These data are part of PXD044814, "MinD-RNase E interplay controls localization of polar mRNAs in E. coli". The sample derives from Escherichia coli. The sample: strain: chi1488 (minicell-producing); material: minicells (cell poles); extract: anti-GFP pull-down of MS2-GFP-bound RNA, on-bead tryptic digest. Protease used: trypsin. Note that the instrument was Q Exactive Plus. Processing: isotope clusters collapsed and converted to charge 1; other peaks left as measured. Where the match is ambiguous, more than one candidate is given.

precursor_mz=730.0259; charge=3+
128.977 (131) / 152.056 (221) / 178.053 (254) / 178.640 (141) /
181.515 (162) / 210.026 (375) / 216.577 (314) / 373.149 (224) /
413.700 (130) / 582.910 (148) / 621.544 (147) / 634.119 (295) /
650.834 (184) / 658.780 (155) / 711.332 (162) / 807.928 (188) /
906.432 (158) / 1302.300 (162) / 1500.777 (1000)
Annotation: y13²⁺ 650.834, y15 +TV 1500.777, b3 +(pyro)-QFN 373.149
Candidate peptides:
#1 (pyro)-QFNSDITVTNLDGTGKPANGR (prob. 60%)
Measured neutral mass: 2187.056 Da